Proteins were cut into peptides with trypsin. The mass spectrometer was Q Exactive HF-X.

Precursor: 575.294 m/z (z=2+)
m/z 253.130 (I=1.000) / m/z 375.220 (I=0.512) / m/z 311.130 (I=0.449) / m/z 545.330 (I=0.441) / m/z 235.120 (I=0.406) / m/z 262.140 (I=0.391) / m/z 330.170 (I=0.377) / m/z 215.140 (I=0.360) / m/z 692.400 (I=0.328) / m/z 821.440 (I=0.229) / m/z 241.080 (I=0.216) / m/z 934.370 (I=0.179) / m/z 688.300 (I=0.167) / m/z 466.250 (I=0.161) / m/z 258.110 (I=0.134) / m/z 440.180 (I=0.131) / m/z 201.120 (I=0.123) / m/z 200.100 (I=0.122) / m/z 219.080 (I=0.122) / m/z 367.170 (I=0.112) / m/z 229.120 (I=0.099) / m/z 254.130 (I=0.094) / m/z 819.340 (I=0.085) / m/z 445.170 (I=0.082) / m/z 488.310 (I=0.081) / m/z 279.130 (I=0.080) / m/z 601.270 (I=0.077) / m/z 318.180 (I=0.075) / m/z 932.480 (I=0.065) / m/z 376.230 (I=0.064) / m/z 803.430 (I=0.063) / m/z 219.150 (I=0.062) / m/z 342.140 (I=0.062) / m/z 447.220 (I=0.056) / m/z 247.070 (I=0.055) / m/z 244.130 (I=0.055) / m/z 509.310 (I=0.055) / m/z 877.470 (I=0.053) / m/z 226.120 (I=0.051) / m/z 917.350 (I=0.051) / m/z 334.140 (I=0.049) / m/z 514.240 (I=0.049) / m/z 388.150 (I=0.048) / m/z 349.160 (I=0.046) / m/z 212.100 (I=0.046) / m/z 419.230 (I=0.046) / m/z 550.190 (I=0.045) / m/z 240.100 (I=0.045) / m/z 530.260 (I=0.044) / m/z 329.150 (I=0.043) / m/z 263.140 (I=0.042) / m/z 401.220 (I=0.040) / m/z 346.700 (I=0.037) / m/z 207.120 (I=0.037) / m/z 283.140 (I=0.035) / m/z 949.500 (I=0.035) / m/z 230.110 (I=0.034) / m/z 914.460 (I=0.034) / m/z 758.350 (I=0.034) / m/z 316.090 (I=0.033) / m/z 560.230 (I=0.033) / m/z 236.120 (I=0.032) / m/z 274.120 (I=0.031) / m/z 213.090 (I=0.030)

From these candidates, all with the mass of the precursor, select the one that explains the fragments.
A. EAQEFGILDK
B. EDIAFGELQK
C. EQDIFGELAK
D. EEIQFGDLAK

A
Compare the matched b and y ions: 9 for A, 0 for B, 2 for C and 1 for D.

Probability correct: 0.99
Marked peaks: [(244.130, "y2-H2O"), (262.140, "y2"), (311.130, "b3-H2O"), (318.180, "int FGI"), (329.150, "b3"), (334.140, "int EFG"), (346.700, "y6^2+"), (375.220, "y3"), (440.180, "b4-H2O"), (466.250, "y8-H2O^2+"), (488.310, "y4"), (545.330, "y5"), (692.400, "y6"), (803.430, "y7-H2O"), (821.440, "y7"), (932.480, "y8-NH3"), (949.500, "y8")]